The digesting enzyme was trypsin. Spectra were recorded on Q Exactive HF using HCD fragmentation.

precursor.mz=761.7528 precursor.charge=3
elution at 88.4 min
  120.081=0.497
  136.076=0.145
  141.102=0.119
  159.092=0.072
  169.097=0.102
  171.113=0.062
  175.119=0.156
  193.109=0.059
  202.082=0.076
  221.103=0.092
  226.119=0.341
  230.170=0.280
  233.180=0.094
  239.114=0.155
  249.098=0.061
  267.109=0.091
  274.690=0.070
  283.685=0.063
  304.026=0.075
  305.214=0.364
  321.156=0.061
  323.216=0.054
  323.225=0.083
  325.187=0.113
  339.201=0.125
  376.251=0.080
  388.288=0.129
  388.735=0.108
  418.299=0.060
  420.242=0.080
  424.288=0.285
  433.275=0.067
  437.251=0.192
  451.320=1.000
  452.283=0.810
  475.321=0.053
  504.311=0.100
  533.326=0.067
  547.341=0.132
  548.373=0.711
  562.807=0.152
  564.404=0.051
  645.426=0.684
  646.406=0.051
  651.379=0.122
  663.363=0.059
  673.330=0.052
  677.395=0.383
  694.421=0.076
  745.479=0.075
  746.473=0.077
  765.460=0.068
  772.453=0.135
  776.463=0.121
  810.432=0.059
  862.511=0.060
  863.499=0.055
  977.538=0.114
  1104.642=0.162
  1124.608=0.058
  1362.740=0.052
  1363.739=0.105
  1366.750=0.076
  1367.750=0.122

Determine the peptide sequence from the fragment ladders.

Precursor: m/z 761.7528; charge: 3+; neutral mass: 2282.237 Da.

y series read C-terminus first; origin at water plus a proton (19.018):
y1 451.320: +432.302 = K(+304.21)
y2 548.373: +97.053 = P
y3 645.426: +97.053 = P
y4 746.473: +101.047 = T
Last y ion to MH+: 1536.77 = a gap that this step does not resolve

Stepping through the b ions from the N-terminus, beginning from a proton (1.007):
b1 452.283: +451.276 = F with the terminal +304.21
b3 677.395: +225.112 = a gap that could be P + Q
b4 776.463: +99.068 = V
b5 863.499: +87.036 = S
b6 977.538: +114.039 = N
b7 1124.608: +147.070 = F

From b 1124.608, y 746.473 and the neutral mass: 413.17 = a gap that this step does not resolve

What the steps support is (+304.21)-F[225.112 Da]VSNF[413.17 Da]TPPK(+304.21); they leave the rest open.

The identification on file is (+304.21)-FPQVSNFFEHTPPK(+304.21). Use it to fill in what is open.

- PQ: calculated 225.111, observed 225.112
- FEH: calculated 413.170, observed 413.17
Its calculated mass is 2282.234 Da, and the precursor gives 2282.237.

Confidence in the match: 99%
Ions assigned: Imm-F at 120.08, internal-SN at 202.08, internal-HT-H2O at 221.10, internal-PQ at 226.12, internal-HT at 239.11, internal-EH-H2O at 249.10, internal-EH at 267.11, y2++ at 274.69, cleaved tag at 305.21, y3++ at 323.22, internal-PQV at 325.19, a1 at 424.29, y1 at 451.32, b1 at 452.28, y2 at 548.37, y3 at 645.43, internal-PQVSNF at 673.33, b3 at 677.40, y4 at 746.47, b4 at 776.46, b5 at 863.50, b6 at 977.54, b7 at 1124.61